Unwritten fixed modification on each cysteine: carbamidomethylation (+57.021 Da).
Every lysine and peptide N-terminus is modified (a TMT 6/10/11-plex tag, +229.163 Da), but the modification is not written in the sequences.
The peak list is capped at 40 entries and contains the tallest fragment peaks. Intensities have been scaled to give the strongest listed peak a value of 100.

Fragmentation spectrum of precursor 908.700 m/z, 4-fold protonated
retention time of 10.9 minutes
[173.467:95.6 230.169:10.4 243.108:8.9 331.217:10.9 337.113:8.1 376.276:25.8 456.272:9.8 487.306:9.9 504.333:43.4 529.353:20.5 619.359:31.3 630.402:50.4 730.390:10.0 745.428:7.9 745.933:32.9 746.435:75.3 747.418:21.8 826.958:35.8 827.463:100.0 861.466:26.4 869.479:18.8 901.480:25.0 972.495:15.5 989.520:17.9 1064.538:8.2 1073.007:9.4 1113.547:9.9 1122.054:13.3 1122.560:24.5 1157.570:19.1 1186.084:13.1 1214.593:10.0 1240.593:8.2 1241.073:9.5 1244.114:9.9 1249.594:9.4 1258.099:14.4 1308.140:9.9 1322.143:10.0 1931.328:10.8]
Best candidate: TVVTPTTSTNQQGTRPDNDAGGSQQNQDQK, 99%
Modified residues: only the fixed ones
Molecular formula: C141[13C]8H245N45[15N]2O58
Calculated mass: 3630.7876 Da
Explained intensity: 50%
Bonds covered: 16 of 29
Neutral mass: 3630.771 Da
Residues the ladder does not order: P5-Q12, G13-R15, P16-N18, S23-Q24
Labelled peaks:
230.169,tag ion
243.108,int NQ
331.217,b1+
376.276,y1+
487.306,y2-NH3+
504.333,y2+
529.353,b3+
619.359,y3+
630.402,b4+
730.390,y4-NH3+
747.418,y4+
861.466,y5+
901.480,b15++
972.495,y6-NH3+
989.520,y6+
1064.538,b18++
1073.007,y18++
1113.547,b19-NH3++
1122.054,b19++
1122.560,b19++ M+1
1157.570,b20++
1186.084,b21++
1214.593,b22++
1249.594,b23-NH3++
1322.143,b24++

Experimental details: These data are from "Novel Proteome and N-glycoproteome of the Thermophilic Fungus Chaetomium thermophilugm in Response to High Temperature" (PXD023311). Species sampled: Thermochaetoides thermophila. Conditions of this sample: strain: CGMCC 3.17990; material: mycelium; medium: CCM medium; time: 3 days growth; temperature: 30, 50 and 55 °C mixed in one TMT set; fraction: 10. Proteins were digested with trypsin. Which instrument and fragmentation? Q Exactive Plus and HCD.